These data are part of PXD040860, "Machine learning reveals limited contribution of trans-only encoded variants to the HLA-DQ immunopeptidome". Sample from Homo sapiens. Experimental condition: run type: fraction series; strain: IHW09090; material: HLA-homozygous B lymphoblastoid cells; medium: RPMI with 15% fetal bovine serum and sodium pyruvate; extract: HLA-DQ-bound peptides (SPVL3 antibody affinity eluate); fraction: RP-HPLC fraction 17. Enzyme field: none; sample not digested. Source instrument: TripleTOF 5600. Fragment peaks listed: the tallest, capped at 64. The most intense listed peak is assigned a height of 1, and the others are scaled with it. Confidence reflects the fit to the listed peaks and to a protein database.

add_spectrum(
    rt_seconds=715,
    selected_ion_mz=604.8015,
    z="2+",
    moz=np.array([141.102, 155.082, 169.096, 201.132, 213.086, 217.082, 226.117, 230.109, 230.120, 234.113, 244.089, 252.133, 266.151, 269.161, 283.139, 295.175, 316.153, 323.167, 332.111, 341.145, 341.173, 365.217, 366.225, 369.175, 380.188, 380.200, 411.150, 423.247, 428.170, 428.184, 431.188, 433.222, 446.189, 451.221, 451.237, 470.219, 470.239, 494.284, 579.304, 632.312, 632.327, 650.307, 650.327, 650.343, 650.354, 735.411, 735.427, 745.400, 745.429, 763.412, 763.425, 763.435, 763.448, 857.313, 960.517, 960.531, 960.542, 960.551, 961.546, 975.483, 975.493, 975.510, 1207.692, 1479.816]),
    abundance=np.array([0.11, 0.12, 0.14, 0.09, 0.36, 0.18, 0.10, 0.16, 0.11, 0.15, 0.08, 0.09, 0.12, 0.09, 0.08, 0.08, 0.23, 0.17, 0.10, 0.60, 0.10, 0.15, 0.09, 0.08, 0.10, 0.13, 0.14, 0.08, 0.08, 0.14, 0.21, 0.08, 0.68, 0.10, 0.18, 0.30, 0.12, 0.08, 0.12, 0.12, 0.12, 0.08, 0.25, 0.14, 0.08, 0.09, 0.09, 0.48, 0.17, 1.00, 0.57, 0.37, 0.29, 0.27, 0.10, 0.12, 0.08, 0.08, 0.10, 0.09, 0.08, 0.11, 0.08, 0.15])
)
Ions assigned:
155.082,b2
217.082,y2-NH3
226.117,int GPA
252.133,int PGP
332.111,y3-NH3
341.145,int PDQ
433.222,b6-H2O
446.189,y4
632.312,b9-H2O
650.327,b9
745.400,b10-H2O
763.412,b10
975.493,b12
Top hit: GPGPAAGAALPDQS [strong, 90%]
PTMs: none
Mass error: +4.2 ppm
Cleavages seen: 4 of 13
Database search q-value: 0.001
Protein match: Programmed cell death protein 6 (PDCD6, O75340)
Organism: Homo sapiens
Precursor neutral mass: 1207.588 Da
Stretches of unproven order: G1-P2, G3-A9, P11-D12, Q13-S14